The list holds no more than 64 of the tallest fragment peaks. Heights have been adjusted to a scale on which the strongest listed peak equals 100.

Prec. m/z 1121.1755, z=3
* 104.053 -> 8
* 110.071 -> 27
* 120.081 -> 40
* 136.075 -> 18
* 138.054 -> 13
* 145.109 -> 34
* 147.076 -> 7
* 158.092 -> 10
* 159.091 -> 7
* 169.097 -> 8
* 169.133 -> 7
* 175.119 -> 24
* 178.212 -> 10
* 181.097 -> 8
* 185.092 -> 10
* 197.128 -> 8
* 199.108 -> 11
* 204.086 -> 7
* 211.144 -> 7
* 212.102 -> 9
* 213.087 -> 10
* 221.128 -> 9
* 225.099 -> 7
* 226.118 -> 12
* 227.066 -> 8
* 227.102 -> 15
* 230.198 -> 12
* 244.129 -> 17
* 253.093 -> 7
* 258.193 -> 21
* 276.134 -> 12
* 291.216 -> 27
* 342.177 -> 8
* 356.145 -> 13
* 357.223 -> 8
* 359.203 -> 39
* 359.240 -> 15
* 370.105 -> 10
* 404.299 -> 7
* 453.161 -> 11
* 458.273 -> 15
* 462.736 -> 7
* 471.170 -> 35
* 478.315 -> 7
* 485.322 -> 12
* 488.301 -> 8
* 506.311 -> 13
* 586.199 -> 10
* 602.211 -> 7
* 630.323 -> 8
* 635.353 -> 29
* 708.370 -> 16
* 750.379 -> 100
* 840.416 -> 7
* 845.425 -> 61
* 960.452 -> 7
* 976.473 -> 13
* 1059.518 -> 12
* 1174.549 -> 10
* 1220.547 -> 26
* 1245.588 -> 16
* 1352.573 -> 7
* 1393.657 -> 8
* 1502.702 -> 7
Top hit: (itraq4)-ITFEDPEEDMIETFQFADVDHSYVPSR, 0.99
Mass error: -6.2 ppm
Intensity explained: 76%
Bond coverage: 16 of 26
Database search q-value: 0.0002
Protein: Coiled-coil domain-containing protein 183 (Ccdc183, A2AJB1)
Species: Mus musculus
Measured neutral mass: 3360.505 Da
Peaks accounted for: 104.053 (M immonium); 110.071 (H immonium); 120.081 (F immonium); 136.075 (Y immonium); 145.109 (cleaved tag); 158.092 (y1-NH3); 169.133 (internal-VP-CO); 175.119 (y1); 185.092 (internal-PS); 197.128 (internal-VP); 199.108 (internal-PE-CO); 213.087 (internal-DP); 221.128 (y4-NH3^2); 225.099 (internal-HS); 227.102 (internal-PE); 230.198 (a1); 253.093 (internal-DH); 258.193 (b1); 276.134 (internal-FQ); 342.177 (y3-NH3); 356.145 (internal-PEE); 359.203 (y3); 359.240 (b2); 458.273 (y4); 471.170 (internal-EDPE); 478.315 (a3); 488.301 (b3-H2O); 506.311 (b3); 602.211 (internal-PEEDM); 635.353 (b4); 708.370 (y6); 750.379 (b5); 845.425 (y7); 960.452 (y8); 976.473 (b7); 1059.518 (y9); 1174.549 (y10); 1220.547 (b9); 1245.588 (y11); 1502.702 (y13-H2O)

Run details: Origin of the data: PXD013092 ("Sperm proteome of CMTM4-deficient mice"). Species: Mus musculus. Experimental condition: material: sperm; itraq mix: Cmtm4 knockout and wild type. Enzymatic digestion was performed using trypsin. Data acquired on Q Exactive.